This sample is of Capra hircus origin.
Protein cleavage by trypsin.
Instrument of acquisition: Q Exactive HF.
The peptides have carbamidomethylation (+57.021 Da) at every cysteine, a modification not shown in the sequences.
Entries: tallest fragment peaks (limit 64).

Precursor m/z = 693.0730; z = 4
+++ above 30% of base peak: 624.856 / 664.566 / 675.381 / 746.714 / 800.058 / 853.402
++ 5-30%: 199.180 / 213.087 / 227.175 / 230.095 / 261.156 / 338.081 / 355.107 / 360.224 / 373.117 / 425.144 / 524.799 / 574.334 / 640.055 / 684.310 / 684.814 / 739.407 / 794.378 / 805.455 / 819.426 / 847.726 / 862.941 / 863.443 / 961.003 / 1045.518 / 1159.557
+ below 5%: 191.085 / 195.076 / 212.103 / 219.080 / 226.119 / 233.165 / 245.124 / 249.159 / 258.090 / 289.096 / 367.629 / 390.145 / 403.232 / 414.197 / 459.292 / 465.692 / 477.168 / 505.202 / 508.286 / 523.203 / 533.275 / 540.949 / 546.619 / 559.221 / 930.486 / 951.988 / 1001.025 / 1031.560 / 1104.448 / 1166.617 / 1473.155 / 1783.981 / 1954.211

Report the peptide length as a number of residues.
The peptide is 23 residues long.

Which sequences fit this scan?
DPCCCRPVSCQTTVSRPVTFVSR
Assignment confidence: high, 99%

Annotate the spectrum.
195.076 -> b2-H2O, 213.087 -> b2, 245.124 -> y2-NH3, 355.107 -> b3-H2O, 373.117 -> b3, 390.145 -> int CQT, 403.232 -> y7^2+, 425.144 -> b6^2+, 477.168 -> int CCR, 508.286 -> y4, 523.203 -> b8^2+, 524.799 -> y9^2+, 546.619 -> y14^3+, 574.334 -> y10^2+, 624.856 -> y11^2+, 640.055 -> y21^4+, 675.381 -> y12^2+, 739.407 -> y13^2+, 805.455 -> y7, 819.426 -> y14^2+, 862.941 -> y15^2+, 863.443 -> y15^2+ 13C, 951.988 -> y17-H2O^2+, 961.003 -> y17^2+, 1031.560 -> y9-NH3